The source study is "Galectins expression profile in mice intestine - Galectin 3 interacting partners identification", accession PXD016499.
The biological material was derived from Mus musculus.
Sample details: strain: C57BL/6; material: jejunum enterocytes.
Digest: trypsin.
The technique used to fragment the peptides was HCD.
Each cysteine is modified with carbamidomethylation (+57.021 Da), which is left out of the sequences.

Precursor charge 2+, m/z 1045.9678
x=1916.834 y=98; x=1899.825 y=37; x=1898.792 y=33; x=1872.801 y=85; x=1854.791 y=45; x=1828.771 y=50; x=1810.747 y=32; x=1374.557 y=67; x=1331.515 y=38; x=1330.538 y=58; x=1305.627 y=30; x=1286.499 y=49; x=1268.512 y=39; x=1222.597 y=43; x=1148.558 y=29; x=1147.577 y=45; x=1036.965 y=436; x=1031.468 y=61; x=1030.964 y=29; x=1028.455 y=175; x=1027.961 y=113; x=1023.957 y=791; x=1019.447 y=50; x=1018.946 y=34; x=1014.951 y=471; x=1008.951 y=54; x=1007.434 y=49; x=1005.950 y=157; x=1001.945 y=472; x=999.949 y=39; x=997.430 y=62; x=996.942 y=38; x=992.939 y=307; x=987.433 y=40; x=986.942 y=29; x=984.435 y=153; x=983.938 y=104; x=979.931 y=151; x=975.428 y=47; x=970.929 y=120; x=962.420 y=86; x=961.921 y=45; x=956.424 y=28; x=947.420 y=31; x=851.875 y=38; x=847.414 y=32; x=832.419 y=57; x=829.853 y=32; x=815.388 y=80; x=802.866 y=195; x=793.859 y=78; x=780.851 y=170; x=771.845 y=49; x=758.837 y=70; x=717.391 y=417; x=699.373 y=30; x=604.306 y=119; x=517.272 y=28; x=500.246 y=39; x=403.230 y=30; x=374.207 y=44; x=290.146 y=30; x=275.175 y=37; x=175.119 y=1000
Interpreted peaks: 175.12 y1; 290.15 y2; 403.23 y3; 517.27 y4; 604.31 y5; 717.39 y6; 832.42 y7; 1222.60 y11; 1374.56 b15; 1916.83 b20; 500.25 y4-NH3; 699.37 y6-H2O; 815.39 y7-NH3; 1147.58 y10-H2O; 1148.56 y10-NH3; 851.88 y16-NH3++; 1008.95 y20-NH3++; 1898.79 b20-H2O; 1036.97 p-H2O++
Assignment: GTGGVDTAATGSVFDISNLDR with a calcium ion in place of two protons (+37.947 Da); the site is not settled, probability 0.40
Precursor neutral mass: 2089.921 Da